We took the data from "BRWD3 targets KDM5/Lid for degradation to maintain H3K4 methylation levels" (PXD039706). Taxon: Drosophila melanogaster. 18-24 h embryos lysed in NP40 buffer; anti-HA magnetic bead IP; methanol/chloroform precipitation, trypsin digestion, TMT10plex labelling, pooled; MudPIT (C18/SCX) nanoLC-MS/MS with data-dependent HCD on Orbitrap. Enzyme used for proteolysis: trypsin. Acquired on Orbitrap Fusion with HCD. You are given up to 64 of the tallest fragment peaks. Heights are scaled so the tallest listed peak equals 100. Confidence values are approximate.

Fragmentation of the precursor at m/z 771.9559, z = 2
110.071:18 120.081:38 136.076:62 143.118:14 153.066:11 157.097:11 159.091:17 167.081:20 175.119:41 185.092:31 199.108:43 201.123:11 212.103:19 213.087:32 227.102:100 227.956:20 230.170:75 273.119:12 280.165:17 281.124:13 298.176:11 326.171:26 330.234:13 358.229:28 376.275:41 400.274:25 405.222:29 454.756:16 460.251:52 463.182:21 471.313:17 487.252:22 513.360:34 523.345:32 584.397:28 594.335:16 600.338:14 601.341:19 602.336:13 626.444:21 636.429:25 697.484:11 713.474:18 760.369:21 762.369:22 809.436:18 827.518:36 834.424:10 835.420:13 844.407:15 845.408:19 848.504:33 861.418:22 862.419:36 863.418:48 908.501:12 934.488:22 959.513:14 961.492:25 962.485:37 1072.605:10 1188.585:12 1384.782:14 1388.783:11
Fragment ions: 175.119 y1+ | 230.170 cleaved tag | 273.119 y2-NH3+ | 330.234 a1+ | 358.229 b1+ | 460.251 y4+ | 471.313 b2+ | 584.397 b3+ | 697.484 b4+ | 959.513 y9+ | 1072.605 y10+
Top hit: [+229.1629]-QLLLASIDGLDR, 90%
Modifications: a TMT 6/10/11-plex tag on the N-terminus
Error: -0.5 ppm
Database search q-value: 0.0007
Source protein: Protein phosphatase methylesterase 1 (Dmel\CG5068, Q95R98)
Observed mass: 1541.897 Da